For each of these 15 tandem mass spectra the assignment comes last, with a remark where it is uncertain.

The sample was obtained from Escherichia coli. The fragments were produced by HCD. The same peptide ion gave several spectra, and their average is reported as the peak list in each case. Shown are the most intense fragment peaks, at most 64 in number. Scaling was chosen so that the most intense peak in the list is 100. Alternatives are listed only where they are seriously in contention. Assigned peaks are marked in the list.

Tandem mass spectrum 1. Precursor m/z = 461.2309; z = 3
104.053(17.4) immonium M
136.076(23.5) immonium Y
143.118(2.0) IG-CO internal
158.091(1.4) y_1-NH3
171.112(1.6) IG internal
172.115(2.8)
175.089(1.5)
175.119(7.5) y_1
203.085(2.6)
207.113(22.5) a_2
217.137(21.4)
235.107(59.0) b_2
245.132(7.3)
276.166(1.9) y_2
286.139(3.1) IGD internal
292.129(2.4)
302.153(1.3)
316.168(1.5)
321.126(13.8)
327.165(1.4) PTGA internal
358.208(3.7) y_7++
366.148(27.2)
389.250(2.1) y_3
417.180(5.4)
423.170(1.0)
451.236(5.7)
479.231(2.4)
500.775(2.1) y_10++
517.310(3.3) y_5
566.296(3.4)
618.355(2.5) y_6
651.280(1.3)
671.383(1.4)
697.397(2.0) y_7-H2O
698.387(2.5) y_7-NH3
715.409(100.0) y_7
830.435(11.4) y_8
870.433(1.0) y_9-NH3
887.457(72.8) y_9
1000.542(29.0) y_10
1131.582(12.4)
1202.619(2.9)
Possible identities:
#1 YAM[Oxidation]IGDPTGALTR	very strong
Formula: C59H96N16O20S
Protein: Alkyl hydroperoxide reductase C (ahpC, P0AE08)
Location: 94-106
Taxon: Escherichia coli

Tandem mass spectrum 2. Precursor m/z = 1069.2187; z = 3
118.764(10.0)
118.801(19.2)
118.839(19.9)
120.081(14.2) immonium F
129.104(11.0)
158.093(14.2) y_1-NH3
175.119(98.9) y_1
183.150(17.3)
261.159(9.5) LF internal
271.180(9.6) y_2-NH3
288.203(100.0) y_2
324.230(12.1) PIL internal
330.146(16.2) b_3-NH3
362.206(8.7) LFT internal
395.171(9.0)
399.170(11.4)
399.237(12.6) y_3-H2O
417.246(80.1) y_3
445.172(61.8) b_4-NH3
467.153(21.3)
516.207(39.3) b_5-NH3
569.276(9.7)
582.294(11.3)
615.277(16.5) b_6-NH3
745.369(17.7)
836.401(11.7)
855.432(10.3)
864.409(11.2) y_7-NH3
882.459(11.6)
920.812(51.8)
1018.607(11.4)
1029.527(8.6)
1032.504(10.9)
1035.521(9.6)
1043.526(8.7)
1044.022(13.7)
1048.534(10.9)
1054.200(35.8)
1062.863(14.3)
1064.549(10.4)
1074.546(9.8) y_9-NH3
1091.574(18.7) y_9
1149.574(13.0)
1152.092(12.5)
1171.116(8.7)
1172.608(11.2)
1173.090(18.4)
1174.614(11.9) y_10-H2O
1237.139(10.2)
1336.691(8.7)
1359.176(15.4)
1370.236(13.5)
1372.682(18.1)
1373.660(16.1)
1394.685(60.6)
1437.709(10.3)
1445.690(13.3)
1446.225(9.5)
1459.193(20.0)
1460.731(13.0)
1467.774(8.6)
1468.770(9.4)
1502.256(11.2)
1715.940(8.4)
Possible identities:
#1 QFADAVQVPILANIT[Formyl]EFGATPLFTTDELR	weak
#2 QFADAVQVPILANITEFGAT[Formyl]PLFTTDELR	very weak

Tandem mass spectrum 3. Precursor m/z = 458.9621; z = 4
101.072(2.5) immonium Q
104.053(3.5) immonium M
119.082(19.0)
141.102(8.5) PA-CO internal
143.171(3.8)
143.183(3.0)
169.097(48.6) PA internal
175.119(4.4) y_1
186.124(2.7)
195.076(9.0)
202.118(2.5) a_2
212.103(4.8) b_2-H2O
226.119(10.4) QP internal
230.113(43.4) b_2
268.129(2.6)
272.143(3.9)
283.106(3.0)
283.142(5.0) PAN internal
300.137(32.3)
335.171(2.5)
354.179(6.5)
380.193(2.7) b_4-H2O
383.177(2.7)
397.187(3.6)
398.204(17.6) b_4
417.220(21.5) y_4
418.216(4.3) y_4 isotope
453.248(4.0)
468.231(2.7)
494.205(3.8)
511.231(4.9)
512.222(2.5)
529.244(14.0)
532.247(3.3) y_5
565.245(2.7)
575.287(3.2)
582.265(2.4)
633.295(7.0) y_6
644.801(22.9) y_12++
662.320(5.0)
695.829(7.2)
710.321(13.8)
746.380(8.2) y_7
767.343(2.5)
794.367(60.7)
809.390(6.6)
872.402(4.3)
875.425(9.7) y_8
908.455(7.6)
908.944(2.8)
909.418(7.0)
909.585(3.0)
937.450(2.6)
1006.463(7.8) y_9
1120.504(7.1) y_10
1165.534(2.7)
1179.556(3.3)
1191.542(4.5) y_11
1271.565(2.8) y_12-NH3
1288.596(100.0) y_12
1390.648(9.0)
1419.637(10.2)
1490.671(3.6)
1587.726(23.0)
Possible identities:
#1 TQPAM[Oxidation]PANMELTDGGQR	weak
#2 TQPAMP[Oxidation]ANMELTDGGQR	very weak
#3 TQPAMPANM[Oxidation]ELTDGGQR	very weak
Protein: Outer-membrane lipoprotein LolB (lolB, P61320)
Location: 180-196
Taxon: Escherichia coli

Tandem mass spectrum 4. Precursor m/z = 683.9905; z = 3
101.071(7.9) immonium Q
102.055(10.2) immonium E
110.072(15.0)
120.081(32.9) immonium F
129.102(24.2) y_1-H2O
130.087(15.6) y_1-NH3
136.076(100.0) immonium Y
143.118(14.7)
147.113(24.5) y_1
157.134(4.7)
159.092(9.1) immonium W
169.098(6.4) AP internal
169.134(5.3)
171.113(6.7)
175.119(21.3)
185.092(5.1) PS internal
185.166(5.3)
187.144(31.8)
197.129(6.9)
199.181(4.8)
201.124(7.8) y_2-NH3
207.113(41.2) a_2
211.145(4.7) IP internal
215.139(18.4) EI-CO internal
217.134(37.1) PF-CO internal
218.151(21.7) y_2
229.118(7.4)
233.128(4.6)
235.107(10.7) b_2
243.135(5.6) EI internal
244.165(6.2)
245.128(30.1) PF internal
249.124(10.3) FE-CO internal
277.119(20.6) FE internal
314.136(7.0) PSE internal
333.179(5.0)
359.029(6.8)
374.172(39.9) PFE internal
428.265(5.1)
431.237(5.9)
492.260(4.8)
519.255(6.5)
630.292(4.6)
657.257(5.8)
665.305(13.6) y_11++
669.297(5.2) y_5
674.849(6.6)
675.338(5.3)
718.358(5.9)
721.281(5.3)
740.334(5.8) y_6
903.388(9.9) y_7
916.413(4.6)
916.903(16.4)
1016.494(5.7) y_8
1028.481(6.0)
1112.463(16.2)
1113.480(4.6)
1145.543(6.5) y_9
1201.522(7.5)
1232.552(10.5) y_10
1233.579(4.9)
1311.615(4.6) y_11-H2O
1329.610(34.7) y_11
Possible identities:
#1 YAPFEIPSEIYAQWDAK with a sodium ion in place of a proton (+21.982 Da) (unlocalised)	very strong
Protein: Transketolase 1 (tktA, P27302)
Location: 281-297
Taxon: Escherichia coli

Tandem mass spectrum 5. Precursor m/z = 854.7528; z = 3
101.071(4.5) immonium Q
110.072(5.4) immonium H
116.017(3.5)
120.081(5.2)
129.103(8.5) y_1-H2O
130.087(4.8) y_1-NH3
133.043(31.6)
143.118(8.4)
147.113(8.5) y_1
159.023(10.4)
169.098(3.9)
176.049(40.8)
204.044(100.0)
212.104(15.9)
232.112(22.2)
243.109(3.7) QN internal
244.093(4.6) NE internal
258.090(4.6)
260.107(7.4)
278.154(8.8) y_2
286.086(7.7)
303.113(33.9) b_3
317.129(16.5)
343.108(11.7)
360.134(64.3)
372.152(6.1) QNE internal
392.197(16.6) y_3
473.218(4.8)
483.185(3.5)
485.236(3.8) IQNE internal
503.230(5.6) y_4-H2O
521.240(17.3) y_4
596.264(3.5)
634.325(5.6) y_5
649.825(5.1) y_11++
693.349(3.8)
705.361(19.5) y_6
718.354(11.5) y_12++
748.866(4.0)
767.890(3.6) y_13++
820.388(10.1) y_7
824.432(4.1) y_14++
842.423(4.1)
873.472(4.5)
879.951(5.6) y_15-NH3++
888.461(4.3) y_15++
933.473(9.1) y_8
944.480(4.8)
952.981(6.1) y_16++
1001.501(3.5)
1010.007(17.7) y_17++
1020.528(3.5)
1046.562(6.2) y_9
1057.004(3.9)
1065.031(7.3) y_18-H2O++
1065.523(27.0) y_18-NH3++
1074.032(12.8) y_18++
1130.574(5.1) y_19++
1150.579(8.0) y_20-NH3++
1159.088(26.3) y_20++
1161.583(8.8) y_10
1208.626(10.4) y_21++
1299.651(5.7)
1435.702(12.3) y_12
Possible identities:
#1 [Carbamyl]-CVGIQNEQLVHHDIIDAIENMK	very strong
Formula: C108H176N32O36S2
Protein: ATP-dependent 6-phosphofructokinase isozyme 1 (pfkA, P0A796)
Location: 284-305
Taxon: Escherichia coli

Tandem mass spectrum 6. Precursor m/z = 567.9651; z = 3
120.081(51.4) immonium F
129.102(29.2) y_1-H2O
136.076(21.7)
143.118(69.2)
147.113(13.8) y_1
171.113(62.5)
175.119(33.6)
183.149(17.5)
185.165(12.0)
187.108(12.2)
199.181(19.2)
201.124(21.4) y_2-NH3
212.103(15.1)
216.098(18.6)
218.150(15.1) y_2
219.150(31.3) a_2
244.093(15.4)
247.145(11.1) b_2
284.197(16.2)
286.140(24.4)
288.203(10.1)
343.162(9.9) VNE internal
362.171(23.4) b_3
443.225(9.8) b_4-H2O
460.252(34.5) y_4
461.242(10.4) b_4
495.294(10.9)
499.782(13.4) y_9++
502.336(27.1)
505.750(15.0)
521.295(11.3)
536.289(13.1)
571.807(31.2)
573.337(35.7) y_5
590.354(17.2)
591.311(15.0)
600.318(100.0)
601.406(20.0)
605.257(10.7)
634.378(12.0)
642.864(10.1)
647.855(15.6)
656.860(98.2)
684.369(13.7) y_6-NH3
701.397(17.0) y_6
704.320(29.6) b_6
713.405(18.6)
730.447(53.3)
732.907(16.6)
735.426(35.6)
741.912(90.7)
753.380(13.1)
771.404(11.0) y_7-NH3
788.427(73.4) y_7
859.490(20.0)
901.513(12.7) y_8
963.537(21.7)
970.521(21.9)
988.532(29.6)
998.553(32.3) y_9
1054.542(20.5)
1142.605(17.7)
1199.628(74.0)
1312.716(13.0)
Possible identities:
#1 VFDVNEPLSQLNQAK	moderate
#2 VFDVNEPLSQINQAK	very weak

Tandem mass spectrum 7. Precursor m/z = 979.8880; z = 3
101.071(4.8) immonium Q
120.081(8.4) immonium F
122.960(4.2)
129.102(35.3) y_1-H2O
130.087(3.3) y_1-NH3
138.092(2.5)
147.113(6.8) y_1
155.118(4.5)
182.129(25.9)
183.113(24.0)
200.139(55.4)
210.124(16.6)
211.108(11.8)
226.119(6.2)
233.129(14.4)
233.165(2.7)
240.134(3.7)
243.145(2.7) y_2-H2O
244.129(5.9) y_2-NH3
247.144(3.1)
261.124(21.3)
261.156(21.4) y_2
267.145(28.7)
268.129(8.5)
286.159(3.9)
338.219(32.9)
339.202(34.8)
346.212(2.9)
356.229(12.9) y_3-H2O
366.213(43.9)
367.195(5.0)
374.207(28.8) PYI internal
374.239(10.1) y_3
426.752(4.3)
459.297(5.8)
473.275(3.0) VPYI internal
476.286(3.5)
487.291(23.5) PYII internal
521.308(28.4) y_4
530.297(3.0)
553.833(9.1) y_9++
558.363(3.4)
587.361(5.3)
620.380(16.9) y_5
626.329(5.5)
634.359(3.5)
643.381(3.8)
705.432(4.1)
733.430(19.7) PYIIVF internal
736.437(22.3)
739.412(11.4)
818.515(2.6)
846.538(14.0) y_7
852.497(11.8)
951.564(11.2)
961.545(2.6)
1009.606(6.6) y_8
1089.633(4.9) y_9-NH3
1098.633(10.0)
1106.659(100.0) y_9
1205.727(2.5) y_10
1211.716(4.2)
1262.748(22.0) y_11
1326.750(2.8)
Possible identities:
#1 M[Oxidation]PQTREHILLGRQVGVPYIIVFLNK	strong
Formula: C135H221N37O34S

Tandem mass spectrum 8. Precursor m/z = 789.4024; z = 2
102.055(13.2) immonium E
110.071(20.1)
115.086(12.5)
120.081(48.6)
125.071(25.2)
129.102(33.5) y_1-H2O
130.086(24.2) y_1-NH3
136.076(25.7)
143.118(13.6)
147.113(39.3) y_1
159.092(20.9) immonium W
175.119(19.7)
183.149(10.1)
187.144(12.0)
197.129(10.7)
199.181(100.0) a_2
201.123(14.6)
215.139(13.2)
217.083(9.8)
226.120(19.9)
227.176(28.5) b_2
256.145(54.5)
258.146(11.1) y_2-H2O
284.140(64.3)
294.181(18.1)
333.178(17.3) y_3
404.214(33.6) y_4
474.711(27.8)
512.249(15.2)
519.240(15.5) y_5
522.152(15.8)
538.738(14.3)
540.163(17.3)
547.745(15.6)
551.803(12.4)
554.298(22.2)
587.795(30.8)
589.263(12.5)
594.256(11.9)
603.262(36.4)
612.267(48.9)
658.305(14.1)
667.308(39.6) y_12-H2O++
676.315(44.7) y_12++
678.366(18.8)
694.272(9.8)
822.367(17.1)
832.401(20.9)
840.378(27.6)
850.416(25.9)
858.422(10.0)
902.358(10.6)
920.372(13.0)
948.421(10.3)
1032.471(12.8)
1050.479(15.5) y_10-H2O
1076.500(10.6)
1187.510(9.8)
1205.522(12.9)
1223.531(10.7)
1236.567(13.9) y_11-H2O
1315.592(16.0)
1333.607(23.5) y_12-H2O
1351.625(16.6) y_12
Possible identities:
#1 LLPWIDGLLDAGEK and a potassium ion in place of a proton (+37.956 Da), position not fixed by the fragments	strong
Protein: Fructose-bisphosphate aldolase class 2 (fbaA, P0AB71)
Location: 116-129
Taxon: Escherichia coli

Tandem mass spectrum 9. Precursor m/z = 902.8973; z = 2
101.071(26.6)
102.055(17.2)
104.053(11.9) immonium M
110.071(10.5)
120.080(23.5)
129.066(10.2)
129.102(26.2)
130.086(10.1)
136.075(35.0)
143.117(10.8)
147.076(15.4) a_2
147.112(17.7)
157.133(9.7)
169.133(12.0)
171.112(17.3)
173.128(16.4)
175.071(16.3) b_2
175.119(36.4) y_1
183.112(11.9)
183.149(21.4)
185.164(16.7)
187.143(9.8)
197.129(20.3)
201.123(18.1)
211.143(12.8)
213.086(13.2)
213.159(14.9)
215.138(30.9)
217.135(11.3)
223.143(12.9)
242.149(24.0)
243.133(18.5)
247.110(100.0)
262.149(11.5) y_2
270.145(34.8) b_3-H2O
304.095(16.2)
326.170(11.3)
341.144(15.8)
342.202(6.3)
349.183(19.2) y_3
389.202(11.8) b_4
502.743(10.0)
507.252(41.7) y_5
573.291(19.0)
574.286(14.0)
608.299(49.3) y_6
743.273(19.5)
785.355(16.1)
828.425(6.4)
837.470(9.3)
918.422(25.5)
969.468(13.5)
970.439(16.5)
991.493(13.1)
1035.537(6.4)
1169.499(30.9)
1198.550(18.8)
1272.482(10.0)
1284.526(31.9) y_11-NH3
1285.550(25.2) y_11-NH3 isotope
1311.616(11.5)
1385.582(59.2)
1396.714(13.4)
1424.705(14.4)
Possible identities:
#1 SSITDC[Carbamidomethyl]M[Oxidation]IIC[Carbamidomethyl]TGTSSR	strong
Formula: C69H121N21O29S3
Protein: Ribosomal silencing factor RsfS (rsfS, P0AAT6)
Location: 31-46
Taxon: Escherichia coli

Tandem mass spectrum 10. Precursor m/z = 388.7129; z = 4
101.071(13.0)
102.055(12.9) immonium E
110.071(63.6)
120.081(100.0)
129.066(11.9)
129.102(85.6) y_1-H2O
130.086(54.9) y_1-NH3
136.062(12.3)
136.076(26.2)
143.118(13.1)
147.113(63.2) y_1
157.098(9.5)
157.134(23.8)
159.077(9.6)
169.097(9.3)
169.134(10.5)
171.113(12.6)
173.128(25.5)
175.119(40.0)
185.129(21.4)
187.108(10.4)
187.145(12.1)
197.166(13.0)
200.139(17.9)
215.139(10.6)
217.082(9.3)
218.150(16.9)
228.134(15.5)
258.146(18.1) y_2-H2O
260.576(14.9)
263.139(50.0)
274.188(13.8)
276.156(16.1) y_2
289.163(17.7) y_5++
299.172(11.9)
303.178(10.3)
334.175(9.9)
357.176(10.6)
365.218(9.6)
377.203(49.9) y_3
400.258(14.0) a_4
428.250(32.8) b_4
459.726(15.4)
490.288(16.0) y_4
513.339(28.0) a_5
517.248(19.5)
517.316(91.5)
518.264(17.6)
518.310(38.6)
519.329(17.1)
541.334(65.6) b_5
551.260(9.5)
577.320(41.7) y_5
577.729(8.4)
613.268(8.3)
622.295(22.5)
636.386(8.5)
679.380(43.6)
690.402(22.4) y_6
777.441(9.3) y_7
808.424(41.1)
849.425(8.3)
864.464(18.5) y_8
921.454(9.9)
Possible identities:
#1 KIDAIM[Oxidation]SSLSITEK	very strong
Formula: C66H118N16O24S
Protein: Histidine-binding periplasmic protein (hisJ, P0AEU0)
Location: 85-98
Taxon: Escherichia coli

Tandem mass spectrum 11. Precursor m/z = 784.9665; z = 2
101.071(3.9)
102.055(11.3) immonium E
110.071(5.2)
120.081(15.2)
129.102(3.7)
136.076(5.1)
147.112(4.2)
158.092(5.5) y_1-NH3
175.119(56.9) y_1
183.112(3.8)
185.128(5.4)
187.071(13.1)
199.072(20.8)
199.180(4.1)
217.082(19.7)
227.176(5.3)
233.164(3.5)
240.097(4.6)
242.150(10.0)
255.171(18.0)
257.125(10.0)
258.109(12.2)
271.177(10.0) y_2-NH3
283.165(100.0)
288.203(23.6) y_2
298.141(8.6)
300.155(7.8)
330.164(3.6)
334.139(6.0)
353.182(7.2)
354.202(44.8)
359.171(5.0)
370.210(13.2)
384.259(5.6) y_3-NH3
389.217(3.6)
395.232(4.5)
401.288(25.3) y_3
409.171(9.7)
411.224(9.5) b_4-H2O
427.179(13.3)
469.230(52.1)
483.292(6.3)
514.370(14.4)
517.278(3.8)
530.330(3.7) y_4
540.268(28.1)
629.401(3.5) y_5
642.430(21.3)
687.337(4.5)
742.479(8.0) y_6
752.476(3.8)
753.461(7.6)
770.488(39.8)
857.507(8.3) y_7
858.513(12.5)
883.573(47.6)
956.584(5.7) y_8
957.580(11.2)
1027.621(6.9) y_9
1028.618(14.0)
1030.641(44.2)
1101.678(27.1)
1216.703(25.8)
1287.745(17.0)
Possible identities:
#1 LVSELAVDLVELLR	very strong
Formula: C71H125N17O22

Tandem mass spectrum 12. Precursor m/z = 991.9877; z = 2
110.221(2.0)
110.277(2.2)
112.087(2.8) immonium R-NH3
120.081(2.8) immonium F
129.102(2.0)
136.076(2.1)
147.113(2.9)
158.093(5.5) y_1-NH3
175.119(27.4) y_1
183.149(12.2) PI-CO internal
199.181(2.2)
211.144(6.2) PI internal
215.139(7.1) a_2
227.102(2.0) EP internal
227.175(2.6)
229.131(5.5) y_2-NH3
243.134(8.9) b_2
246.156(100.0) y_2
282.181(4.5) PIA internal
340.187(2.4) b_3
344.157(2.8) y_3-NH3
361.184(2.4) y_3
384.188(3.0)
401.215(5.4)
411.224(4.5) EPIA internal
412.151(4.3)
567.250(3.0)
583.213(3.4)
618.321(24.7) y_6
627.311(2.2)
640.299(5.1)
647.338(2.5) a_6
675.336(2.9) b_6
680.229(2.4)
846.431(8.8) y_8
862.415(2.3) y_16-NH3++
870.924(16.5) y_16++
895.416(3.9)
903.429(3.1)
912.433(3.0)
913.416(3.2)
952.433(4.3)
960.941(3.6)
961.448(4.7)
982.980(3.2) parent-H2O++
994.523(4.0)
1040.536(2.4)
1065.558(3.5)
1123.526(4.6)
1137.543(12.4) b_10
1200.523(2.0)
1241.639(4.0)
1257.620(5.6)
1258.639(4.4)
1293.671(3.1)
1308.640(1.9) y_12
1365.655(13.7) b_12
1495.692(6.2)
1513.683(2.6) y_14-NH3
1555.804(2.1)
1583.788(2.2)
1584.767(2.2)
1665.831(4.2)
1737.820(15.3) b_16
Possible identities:
#1 IEPIAELFSDLDGSIDAR with a sodium ion in place of a proton (+21.982 Da) (unlocalised)	very strong
Protein: Iron uptake system component EfeO (efeO, P0AB24)
Location: 183-200
Taxon: Escherichia coli

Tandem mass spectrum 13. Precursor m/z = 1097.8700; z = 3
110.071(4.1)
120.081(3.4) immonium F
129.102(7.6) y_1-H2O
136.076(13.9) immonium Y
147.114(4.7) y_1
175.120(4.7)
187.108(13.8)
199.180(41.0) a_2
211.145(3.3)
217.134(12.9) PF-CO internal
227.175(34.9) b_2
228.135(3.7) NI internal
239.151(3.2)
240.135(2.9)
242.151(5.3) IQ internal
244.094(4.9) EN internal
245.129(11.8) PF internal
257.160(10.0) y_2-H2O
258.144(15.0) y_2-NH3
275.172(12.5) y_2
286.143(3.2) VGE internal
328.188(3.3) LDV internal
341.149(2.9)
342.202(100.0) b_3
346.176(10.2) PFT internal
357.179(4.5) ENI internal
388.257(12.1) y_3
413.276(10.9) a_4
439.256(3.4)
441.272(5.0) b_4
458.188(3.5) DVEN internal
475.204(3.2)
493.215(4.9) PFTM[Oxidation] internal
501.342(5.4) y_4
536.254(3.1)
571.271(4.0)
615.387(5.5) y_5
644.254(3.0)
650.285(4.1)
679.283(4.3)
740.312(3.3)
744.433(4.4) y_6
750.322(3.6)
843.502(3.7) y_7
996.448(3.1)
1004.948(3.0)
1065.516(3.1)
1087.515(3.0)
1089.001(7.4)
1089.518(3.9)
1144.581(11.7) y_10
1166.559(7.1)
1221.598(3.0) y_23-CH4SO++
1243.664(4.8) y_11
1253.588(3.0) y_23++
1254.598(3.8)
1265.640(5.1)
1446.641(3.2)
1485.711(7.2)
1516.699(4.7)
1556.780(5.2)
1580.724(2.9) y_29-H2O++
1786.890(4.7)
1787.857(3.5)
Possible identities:
#1 LLDVPFTM[Oxidation]ADATTLTEAGYVGEDVENIIQK and a sodium ion in place of a proton (+21.982 Da), position not fixed by the fragments	strong
Protein: ATP-dependent Clp protease ATP-binding subunit ClpX (clpX, P0A6H1)
Location: 135-164
Taxon: Escherichia coli

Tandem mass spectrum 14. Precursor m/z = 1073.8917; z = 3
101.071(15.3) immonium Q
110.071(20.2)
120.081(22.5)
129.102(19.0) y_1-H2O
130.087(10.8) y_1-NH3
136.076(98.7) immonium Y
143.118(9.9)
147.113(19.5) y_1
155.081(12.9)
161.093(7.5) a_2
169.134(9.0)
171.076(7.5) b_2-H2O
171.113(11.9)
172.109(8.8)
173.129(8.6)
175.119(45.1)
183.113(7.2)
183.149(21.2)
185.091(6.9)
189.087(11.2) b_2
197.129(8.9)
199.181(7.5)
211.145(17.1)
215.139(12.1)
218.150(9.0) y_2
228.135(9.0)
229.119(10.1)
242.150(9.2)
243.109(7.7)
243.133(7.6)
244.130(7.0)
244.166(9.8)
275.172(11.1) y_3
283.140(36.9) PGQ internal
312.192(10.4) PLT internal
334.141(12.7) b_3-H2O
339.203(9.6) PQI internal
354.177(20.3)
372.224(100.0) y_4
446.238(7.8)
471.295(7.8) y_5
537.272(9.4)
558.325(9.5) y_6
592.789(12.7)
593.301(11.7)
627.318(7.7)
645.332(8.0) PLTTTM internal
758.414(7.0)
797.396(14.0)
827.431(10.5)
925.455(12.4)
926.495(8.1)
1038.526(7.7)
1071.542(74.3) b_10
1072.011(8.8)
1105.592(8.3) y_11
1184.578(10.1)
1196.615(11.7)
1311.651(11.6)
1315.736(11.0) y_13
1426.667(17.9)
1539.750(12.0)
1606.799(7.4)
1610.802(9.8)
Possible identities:
#1 TSYPGQVPQIVENQVTYPLTTTMLSVPGAK	strong
Formula: C144H231N35O46S

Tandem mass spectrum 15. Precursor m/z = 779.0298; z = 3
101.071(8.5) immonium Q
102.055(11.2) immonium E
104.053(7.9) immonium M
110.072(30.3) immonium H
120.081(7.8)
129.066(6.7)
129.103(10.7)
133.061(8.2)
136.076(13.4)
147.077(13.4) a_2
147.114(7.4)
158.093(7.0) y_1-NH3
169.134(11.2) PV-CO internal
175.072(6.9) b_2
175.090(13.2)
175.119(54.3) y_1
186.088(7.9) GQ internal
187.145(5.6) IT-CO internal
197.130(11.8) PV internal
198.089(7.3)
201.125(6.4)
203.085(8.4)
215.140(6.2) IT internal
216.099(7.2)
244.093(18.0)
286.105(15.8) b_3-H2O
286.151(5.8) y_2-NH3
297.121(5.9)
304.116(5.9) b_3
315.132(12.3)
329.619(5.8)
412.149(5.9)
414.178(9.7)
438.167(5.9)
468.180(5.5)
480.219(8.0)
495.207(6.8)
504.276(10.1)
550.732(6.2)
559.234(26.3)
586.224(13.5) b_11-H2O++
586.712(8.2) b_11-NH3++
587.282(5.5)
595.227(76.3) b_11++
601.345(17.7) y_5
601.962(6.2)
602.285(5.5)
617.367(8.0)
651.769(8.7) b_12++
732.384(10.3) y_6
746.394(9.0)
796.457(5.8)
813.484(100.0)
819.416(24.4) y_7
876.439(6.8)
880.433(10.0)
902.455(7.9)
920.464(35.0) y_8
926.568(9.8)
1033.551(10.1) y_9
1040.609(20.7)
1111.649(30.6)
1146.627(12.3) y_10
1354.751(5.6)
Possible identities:
#1 SSELDPVNHGDLITSMGQLQR plus a potassium ion in place of a proton (+37.956 Da), site not determined	very strong
Protein: Chemotaxis protein CheA (cheA, P07363)
Location: 292-312
Taxon: Escherichia coli